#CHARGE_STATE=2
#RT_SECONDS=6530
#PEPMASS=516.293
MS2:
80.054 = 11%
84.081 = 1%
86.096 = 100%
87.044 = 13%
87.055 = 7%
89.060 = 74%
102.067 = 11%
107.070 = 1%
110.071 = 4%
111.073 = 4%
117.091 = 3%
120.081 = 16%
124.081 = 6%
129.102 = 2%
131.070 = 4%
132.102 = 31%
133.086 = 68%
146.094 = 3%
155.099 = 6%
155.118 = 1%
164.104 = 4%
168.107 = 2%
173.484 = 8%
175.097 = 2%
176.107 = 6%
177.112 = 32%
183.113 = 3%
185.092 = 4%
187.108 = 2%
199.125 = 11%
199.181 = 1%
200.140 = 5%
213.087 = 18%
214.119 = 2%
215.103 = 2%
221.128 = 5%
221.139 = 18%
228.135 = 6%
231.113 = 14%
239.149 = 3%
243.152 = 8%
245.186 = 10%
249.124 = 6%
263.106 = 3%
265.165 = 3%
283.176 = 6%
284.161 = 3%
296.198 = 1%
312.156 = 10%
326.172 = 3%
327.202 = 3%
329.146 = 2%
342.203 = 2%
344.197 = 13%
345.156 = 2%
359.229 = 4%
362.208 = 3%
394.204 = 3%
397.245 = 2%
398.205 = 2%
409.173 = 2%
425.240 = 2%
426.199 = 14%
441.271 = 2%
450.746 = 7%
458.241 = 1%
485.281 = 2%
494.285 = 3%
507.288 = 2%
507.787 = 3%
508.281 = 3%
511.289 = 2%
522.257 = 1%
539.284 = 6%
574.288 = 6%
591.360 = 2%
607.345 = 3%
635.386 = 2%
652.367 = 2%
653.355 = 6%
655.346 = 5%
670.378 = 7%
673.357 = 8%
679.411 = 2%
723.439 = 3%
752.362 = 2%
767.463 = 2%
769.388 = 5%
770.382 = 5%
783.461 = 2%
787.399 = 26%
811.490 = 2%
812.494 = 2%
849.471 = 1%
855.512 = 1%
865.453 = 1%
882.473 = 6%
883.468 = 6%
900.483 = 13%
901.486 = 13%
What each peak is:
86.096: L/I immonium
132.102: y1
787.399: b7
120.081: F immonium
426.199: int PDVN
231.113: b2-18
901.486: b8 M+1
900.483: b8
344.197: b3-18
312.156: int PDV
245.186: y2
673.357: b6
670.378: y6
87.055: N immonium
249.124: b2
882.473: b8-18
539.284: int PDVNL
653.355: y6-17
574.288: b5
769.388: b7-18
655.346: b6-18
221.128: a2
359.229: y3
326.172: int LPD
327.202: int VNL
362.208: b3
783.461: y7
652.367: y6-18
329.146: int DVN
441.271: y4-17
342.203: y3-17
425.240: int LPDV
507.288: p-18^2
Best hit: FTLPDVNLI (99%)
Elemental formula: C49H78N10O14
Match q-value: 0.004
Protein: Protein Hook homolog 3 (HOOK3, Q86VS8)
Position in protein: 98-106
Organism: Homo sapiens
Stretches of unproven order: F1-T2, P4-D5

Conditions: The sample comes from Homo sapiens. The sample: run type: fraction series; strain: SK-N-MC expressing HLA-A*02:01; material: cells; health: Ewing sarcoma; treatment: interferon gamma; dose: 100 IU/mL; time: 24 h; extract: HLA class I peptides (bb7.2 immunoprecipitation); fraction: 7. The peptides went into the measurement without being digested by a protease. Peptides were fragmented with HCD and the spectra were recorded on Orbitrap Fusion.